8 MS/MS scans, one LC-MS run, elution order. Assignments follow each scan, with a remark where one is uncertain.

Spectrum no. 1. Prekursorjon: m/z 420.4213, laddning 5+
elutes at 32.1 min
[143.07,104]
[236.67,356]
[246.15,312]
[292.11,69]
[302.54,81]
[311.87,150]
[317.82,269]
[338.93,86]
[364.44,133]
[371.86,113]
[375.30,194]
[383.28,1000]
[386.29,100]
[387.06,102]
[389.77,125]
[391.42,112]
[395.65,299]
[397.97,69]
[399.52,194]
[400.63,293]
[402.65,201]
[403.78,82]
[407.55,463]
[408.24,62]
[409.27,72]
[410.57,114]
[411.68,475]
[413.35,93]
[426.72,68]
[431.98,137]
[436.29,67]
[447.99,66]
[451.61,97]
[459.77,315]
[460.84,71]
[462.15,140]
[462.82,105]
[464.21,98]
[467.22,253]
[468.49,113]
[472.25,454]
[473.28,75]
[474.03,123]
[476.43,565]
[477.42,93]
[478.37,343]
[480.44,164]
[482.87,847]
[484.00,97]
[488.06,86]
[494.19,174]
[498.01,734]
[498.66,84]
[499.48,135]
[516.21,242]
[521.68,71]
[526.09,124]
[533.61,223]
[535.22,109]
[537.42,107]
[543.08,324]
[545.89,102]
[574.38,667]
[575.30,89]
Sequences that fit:
1) GLH[+57.0215]HSAGPHPPGKGPAAPEAR (very weak)
2) GLHH[+57.0215]SAGPHPPGKGPAAPEAR (very weak)
3) GLHHSAGPH[+57.0215]PPGKGPAAPEAR (very weak)
4) [+57.0215]-GLHHSAGPHPPGKGPAAPEAR (very weak)
These differ only in where the modification sits.
Peak annotations under the best match: a(2) 143.07, y(4)++ 236.67, y(2) 246.15, y(3) 375.30, y(4) 472.25, y(4) 13C 473.28, b(9)++ 476.43, y(5) or b(17)+++ 543.08, y(12)++ 574.38

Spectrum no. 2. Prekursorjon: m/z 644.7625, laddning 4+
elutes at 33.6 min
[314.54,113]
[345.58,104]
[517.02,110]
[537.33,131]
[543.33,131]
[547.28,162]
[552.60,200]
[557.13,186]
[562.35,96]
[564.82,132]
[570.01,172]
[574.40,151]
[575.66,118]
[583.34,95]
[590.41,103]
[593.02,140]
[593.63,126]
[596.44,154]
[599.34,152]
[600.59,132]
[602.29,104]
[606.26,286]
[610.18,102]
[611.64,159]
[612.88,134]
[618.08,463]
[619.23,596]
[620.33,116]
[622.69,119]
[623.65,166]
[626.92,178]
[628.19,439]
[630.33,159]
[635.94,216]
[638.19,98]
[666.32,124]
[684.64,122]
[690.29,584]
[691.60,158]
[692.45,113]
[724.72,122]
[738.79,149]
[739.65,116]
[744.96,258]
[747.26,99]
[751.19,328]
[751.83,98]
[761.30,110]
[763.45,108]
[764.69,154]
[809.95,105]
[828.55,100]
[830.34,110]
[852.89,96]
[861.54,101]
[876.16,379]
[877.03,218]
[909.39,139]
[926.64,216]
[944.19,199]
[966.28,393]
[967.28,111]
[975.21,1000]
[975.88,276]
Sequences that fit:
1) [+57.0215]-C[+57.0215]KGPQPTDC[+57.0215]C[+57.0215]HEQC[+57.0215]AAGC[+57.0215]TGPK (weak)
2) C[+57.0215]K[+57.0215]GPQPTDC[+57.0215]C[+57.0215]HEQC[+57.0215]AAGC[+57.0215]TGPK (very weak)
These differ only in where the modification sits.
Peak annotations under the best match: y(5) 562.35, y(16)+++ 618.08, y(6) 619.23, y(6) 13C 620.33, b(5) 628.19, y(7) 690.29, y(8) 761.30, b(13)++ 828.55, y(15)++ 876.16, y(16)++ 926.64, y(17)++ 975.21

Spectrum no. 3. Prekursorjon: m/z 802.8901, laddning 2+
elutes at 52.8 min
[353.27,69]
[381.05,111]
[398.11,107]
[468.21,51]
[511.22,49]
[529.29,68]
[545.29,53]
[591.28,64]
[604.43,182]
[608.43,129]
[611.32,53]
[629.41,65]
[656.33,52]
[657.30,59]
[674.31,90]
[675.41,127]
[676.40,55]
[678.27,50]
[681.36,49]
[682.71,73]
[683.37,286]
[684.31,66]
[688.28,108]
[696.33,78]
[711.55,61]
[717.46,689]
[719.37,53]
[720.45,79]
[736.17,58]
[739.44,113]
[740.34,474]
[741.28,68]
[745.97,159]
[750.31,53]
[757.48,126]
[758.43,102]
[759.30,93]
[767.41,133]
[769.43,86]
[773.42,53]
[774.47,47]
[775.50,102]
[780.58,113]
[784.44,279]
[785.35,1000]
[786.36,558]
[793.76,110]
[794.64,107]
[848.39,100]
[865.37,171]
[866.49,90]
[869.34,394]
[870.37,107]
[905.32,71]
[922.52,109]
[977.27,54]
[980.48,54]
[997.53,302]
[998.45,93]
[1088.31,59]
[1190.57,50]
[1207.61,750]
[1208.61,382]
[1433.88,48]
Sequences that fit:
1) [+57.0215]-GGPEPLQEGPGPEGAR (weak)
2) GGPE[+57.0215]PLQEGPGPEGAR (very weak)
These differ only in where the modification sits.
Peak annotations under the best match: b(4) 398.11, y(5)-H2O 511.22, y(5) 529.29, b(6)-NH3 591.28, y(12)++ 604.43, b(6) 608.43, y(7) 683.37, y(7) 13C 684.31, y(14)++ 717.46, b(7)-NH3 719.37, b(7) 736.17, y(8) 740.34, y(8) 13C 741.28, y(15)++ 745.97, prec-H2O++ 793.76, b(8)-NH3 848.39, b(8) 865.37, b(8) 13C 866.49, y(9) 869.34, y(9) 13C 870.37, b(9)-NH3 905.32, b(9) 922.52, y(10)-NH3 980.48, y(10) 997.53, y(10) 13C 998.45, y(12)-NH3 1190.57, y(12) 1207.61, y(12) 13C 1208.61, y(14) 1433.88

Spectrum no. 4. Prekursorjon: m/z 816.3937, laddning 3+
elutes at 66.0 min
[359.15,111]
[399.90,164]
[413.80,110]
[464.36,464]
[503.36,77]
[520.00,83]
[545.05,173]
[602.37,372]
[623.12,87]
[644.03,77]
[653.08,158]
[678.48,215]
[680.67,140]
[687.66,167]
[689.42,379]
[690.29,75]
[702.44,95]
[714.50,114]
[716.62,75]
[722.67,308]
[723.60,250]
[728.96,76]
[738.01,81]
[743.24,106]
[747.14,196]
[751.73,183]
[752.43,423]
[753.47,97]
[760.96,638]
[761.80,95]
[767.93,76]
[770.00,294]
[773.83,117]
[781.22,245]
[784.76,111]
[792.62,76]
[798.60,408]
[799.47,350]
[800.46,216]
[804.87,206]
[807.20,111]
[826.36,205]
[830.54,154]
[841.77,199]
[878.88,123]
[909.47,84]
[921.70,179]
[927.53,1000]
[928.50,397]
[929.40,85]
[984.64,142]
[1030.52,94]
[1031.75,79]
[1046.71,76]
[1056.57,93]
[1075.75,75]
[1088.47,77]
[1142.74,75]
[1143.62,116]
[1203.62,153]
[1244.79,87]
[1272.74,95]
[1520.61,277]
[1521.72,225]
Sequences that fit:
1) [+57.0215]-NRDFVHFDDTSEPPTETVRK (moderate)
Peak annotations: b(6)++ 413.80, y(8)++ 464.36, y(4) 503.36, b(8)++ 545.05, b(9)++ 602.37, y(11)++ 623.12, b(10)-H2O++ 644.03, b(10)++ 653.08, y(12)++ 680.67, b(5) 689.42, b(5) 13C 690.29, y(13)-H2O++ 728.96, y(13)++ 738.01, b(12)++ 760.96, b(19)+++ 767.93, b(6) 826.36, y(7) 830.54, y(8)-H2O 909.47, y(8) 927.53, y(8) 13C 928.50, y(9) 1056.57, b(8) 1088.47, y(10) 1143.62, b(9) 1203.62, y(11) 1244.79, b(12) 1520.61, b(12) 13C 1521.72

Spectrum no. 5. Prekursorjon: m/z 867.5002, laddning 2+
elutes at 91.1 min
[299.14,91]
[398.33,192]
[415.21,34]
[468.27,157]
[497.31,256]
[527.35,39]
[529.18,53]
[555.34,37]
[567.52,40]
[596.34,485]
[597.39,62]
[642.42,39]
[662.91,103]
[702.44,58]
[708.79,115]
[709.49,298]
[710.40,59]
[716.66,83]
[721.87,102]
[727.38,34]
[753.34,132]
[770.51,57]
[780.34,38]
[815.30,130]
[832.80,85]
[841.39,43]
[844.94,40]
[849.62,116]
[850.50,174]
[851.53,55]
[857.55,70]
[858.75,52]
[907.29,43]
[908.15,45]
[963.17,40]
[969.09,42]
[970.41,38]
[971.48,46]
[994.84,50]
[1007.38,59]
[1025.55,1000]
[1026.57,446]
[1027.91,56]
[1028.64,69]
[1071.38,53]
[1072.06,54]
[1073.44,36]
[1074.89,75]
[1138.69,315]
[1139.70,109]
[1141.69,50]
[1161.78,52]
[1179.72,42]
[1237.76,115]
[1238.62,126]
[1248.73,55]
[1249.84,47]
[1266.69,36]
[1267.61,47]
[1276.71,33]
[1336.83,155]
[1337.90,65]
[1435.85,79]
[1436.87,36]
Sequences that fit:
1) [+57.0215]-IQVVVLPASGASSPPVR (moderate)
Peak annotations: b(2) 299.14, b(3) 398.33, y(4) 468.27, b(4) 497.31, y(5) 555.34, b(5) 596.34, b(5) 13C 597.39, y(6) 642.42, b(6) 709.49, b(6) 13C 710.40, y(8)-NH3 753.34, y(8) 770.51, a(8) 849.62, y(9) 857.55, y(11) 1025.55, y(11) 13C 1026.57, y(12) 1138.69, y(12) 13C 1139.70, b(12)-H2O 1161.78, b(12) 1179.72, y(13) 1237.76, b(13)-H2O 1248.73, b(13) 1266.69, y(14) 1336.83, y(14) 13C 1337.90, y(15) 1435.85, y(15) 13C 1436.87

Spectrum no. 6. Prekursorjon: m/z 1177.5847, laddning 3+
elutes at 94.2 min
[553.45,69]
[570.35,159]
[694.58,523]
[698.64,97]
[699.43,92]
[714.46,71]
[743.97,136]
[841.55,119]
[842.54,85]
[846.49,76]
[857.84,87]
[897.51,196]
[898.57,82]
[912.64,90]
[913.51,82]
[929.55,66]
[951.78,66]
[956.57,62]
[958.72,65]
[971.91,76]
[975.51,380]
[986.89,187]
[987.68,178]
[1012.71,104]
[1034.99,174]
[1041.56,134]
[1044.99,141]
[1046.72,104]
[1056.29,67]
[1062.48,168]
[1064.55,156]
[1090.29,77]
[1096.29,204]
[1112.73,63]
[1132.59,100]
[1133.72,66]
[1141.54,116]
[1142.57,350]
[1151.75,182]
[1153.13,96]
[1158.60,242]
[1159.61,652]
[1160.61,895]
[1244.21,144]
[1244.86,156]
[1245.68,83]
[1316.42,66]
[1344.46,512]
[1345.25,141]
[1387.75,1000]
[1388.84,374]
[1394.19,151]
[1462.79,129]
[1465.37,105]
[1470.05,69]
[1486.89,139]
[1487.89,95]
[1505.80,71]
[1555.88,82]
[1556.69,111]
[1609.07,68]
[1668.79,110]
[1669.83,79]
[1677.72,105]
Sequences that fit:
1) IETSSSHVAEGQTLDLNC[+57.0215]VVPGQAHAQVTWHR as its M+3 isotope (strong)
Peak annotations: y(9)++ 553.45, y(12)++ 694.58, y(5) 698.64, a(7) 714.46, y(13)++ 743.97, b(8) 841.55, y(7) 897.51, y(7) 13C 898.57, b(9) 912.64, y(25)+++ 929.55, b(18)++ 971.91, y(26)+++ 975.51, y(17)++ 986.89, b(19)-H2O++ 1012.71, b(10) 1041.56, y(18)++ 1044.99, y(30)+++ 1096.29, y(20)++ 1151.75, y(22)++ 1244.21, b(25)++ 1316.42, y(24)++ 1344.46, y(12) 1387.75, y(12) 13C 1388.84, y(25)++ 1394.19, b(28)++ 1465.37, y(13) 1486.89, y(13) 13C 1487.89, y(27)++ 1505.80, b(15) 1555.88, b(30)++ 1609.07, b(16) 1668.79, b(16) 13C 1669.83, b(31)++ 1677.72

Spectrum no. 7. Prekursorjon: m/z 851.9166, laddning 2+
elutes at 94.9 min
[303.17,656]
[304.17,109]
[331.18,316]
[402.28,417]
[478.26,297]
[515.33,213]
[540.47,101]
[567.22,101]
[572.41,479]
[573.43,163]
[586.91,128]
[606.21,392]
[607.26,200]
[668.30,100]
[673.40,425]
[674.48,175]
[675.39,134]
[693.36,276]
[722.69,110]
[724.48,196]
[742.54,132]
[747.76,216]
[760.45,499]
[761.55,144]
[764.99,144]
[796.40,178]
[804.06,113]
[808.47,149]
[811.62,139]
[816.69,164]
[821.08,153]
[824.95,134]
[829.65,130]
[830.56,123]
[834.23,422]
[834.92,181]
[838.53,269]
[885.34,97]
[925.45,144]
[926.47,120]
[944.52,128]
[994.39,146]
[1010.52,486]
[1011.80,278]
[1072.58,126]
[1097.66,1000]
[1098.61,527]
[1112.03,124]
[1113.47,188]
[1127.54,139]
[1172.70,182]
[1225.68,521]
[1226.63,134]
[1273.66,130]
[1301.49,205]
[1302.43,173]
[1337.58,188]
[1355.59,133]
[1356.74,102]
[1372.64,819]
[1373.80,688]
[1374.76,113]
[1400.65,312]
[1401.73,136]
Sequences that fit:
1) [+57.0215]-C[+57.0215]IFQSYSSTGLVQR (moderate)
Peak annotations: y(2) or a(2) 303.17, b(2) 331.18, y(3) 402.28, b(3) 478.26, y(4) 515.33, y(5) 572.41, y(5) 13C 573.43, b(4) 606.21, b(4) 13C 607.26, y(6) 673.40, y(6) 13C 674.48, b(5) 693.36, y(7) 760.45, y(7) 13C 761.55, b(7)-H2O 925.45, y(9) 1010.52, y(10) 1097.66, y(10) 13C 1098.61, b(9)-H2O 1113.47, y(11) 1225.68, y(11) 13C 1226.63, b(11) 1301.49, b(11) 13C 1302.43, y(12) 1372.64, y(12) 13C 1373.80, b(12) 1400.65, b(12) 13C 1401.73

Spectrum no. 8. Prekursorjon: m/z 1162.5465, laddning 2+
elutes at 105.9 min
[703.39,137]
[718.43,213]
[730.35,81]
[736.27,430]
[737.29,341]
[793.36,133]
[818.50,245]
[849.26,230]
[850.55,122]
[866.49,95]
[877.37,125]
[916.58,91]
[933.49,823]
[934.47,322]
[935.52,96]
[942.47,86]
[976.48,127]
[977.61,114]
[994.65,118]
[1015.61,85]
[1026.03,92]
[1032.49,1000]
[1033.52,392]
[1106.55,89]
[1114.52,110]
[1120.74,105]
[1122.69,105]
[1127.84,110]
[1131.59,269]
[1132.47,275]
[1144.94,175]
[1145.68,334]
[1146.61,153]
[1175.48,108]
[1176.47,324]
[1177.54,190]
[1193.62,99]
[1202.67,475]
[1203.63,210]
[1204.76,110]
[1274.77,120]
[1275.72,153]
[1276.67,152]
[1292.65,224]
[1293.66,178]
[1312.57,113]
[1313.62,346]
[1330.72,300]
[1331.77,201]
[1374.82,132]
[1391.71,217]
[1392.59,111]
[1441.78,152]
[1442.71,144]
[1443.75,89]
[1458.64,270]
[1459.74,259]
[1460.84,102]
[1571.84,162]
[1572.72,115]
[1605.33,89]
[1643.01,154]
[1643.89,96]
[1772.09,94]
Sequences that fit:
1) QFYDQALQQAVVDDE[+57.0215]ANNAK (weak)
2) QFYDQALQQAVVDD[+57.0215]EANNAK (very weak)
3) QFYDQALQQAVVDDEANNAK[+57.0215] (very weak)
These differ only in where the modification sits.
Peak annotations under the best match: y(6) 703.39, b(6)-NH3 736.27, y(7) 818.50, b(7) 866.49, y(8) 933.49, y(8) 13C 934.47, b(8)-H2O 976.48, b(8) 994.65, y(9) 1032.49, y(9) 13C 1033.52, y(10)-NH3 1114.52, b(9) 1122.69, y(10) 1131.59, b(10) 1193.62, y(11) 1202.67, y(11) 13C 1203.63, b(11)-NH3 1275.72, b(11)-NH3 13C 1276.67, b(11) 1292.65, b(11) 13C 1293.66, y(12)-NH3 1313.62, y(12) 1330.72, y(12) 13C 1331.77, b(12) 1391.71, b(12) 13C 1392.59, y(13) 1458.64, y(13) 13C 1459.74, y(14) 1571.84, y(14) 13C 1572.72, y(15) 1643.01, y(15) 13C 1643.89

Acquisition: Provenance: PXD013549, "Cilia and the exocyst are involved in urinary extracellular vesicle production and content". The sample was sourced from Canis lupus familiaris. The sample: strain: MDCK; material: extracellular vesicles from conditioned medium; medium: MEM with 5% exosome-depleted FBS; extract: ultracentrifugation pellet, tryptic digest. Cleaved with trypsin. The measurements were made on LTQ Orbitrap Elite. Fragment masses are of low resolution, good to about 0.5 m/z.